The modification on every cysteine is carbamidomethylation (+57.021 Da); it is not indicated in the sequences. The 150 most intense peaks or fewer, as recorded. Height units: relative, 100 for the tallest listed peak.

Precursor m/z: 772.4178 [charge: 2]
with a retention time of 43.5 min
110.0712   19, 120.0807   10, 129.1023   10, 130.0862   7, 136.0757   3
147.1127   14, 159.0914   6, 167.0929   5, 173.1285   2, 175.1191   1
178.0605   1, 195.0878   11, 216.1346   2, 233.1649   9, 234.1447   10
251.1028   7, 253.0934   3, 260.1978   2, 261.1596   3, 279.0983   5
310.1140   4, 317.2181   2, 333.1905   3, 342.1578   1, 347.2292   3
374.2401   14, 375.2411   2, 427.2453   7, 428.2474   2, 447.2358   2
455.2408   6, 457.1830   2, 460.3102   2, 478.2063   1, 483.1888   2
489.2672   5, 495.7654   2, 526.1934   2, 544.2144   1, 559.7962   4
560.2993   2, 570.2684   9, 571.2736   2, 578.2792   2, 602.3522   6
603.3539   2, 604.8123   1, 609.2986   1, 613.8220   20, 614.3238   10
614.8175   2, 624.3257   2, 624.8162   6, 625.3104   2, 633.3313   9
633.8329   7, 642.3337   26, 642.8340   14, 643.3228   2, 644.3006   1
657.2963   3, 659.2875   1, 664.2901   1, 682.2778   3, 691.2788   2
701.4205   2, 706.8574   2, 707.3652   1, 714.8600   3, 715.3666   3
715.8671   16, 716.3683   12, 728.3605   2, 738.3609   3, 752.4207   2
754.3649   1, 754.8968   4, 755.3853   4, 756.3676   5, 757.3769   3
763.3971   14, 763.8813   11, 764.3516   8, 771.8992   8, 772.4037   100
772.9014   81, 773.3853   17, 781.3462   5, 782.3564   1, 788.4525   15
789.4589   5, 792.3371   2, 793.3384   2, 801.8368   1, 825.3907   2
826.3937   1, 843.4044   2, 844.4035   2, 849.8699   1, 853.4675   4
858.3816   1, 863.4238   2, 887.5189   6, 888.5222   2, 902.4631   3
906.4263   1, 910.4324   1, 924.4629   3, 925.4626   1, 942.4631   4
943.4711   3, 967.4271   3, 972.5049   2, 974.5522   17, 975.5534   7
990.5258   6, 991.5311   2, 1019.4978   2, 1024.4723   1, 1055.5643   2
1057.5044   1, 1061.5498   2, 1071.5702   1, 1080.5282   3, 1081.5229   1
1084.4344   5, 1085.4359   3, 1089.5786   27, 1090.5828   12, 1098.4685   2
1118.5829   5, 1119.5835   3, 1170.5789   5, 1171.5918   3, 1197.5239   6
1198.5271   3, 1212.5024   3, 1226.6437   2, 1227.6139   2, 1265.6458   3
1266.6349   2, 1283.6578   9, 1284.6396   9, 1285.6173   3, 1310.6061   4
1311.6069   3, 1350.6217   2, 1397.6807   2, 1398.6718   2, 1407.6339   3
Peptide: LFGHDSVSVLDGGLK
ID confidence: strong, 90%
Next best: none close
Modifications: none | Formula: C69H110N18O22 | Theoretical neutral mass: 1542.8042 Da | Explained intensity: 48% | Bonds covered: 14 of 14 | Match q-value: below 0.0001 | Precursor neutral mass: 1542.821 Da
Annotated peaks: 147.1127 y1 | 260.1978 y2 | 317.2181 y3 | 374.2401 y4 | 489.2672 y5 | 602.3522 y6 | 701.4205 y7 | 788.4525 y8 | 887.5189 y9 | 974.5522 y10 | 1089.5786 y11 | 1226.6437 y12 | 613.8220 y12++ | 1283.6578 y13 | 642.3337 y13++ | 715.8671 y14++ | 261.1596 b2 | 455.2408 b4 | 570.2684 b5 | 657.2963 b6 | 756.3676 b7 | 843.4044 b8 | 942.4631 b9 | 1170.5789 b11 | 129.1023 y1-H2O | 130.0862 y1-NH3 | 1071.5702 y11-H2O | 604.8123 y12-H2O++ | 1265.6458 y13-H2O | 633.3313 y13-H2O++ | 706.8574 y14-H2O++ | 738.3609 b7-H2O | 825.3907 b8-H2O | 924.4629 b9-H2O | 233.1649 a2 | 427.2453 a4 | 763.3971 precursor-H2O++ | 253.0934 internal HD | 310.1140 internal GHD | 342.1578 internal FGH | 457.1830 internal FGHD | 110.0712 imm(H) | 120.0807 imm(F) | 375.2411 y4 isotope | 428.2474 a4 isotope | 571.2736 b5 isotope | 603.3539 y6 isotope | 614.3238 y12++ isotope | 633.8329 y13-H2O++ isotope | 642.8340 y13++ isotope | 707.3652 y14-H2O++ isotope | 716.3683 y14++ isotope | 757.3769 b7 isotope | 789.4589 y8 isotope | 826.3937 b8-H2O isotope | 844.4035 b8 isotope | 888.5222 y9 isotope | 925.4626 b9-H2O isotope | 943.4711 b9 isotope | 975.5534 y10 isotope | 1090.5828 y11 isotope | 1171.5918 b11 isotope
Probably co-isolated: HGTDDGVVWMNWK/2 at m/z 772.85, with 195.0878 b2 | 333.1905 y2 | 447.2358 y3 | 526.1934 b5 | 578.2792 y4 | 682.2778 b7 | 764.3516 y5 | 781.3462 b8 | 863.4238 y6 | 967.4271 b9 | 1098.4685 b10 | 1350.6217 y11 | 1407.6339 y12

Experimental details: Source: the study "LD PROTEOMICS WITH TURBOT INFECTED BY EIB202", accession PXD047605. The sample was taken from Scophthalmus maximus. Experimental condition: material: liver lipid droplets; time: 48 hours post-injection; treatment: PBS injection (control). Enzyme used for proteolysis: trypsin. Instrument: Q Exactive HF (fragmentation by HCD).